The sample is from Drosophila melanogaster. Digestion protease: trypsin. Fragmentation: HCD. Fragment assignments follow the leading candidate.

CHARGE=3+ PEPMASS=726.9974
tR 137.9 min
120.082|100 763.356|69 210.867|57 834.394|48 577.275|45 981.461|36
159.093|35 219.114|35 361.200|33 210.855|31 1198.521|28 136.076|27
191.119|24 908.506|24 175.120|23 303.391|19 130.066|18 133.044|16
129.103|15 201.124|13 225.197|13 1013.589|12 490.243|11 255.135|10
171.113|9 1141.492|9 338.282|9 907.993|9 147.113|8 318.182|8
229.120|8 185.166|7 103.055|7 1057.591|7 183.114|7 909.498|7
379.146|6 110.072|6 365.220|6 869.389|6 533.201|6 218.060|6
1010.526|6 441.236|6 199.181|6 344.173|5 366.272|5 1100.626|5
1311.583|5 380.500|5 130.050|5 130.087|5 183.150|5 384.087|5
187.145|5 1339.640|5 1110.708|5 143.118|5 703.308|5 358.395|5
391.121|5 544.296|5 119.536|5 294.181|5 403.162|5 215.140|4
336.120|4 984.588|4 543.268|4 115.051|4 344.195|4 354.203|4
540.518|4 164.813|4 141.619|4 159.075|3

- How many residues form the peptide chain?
  The peptide has 18 residues.

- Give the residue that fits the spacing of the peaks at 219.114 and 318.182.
  The peaks are 99.068 apart, matching valine (V) with residue mass 99.068.

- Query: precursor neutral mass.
  By the relation M = (m/z − 1.00728) × 3, M is 2177.970 Da.

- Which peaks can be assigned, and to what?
  y1	175.12
y2	361.20
y3	490.24
y4	577.28
y5	763.36
y6	834.39
y8	1141.49
b2	219.11
b3	318.18
b11	1198.52
y2-NH3	344.17
a2	191.12
internal-LG-CO	143.12
internal-LG	171.11
internal-GC[Carbamidomethyl]	218.06
internal-DGY	336.12
internal-C[Carbamidomethyl]FA	379.15
internal-WSE	403.16
immonium F	120.08
immonium C(cam)	133.04
immonium Y	136.08
immonium W	159.09

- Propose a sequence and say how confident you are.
  AFVSQDGYLGC[Carbamidomethyl]FAWSEWR [99%]

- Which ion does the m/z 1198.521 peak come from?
  You are looking at b11 at m/z 1198.521, which corresponds to the first 11 residues (AFVSQDGYLGC), charge 1+.

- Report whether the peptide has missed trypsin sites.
  It has none.

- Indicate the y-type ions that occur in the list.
  y1, y2, y3, y4, y5, y6 and y8.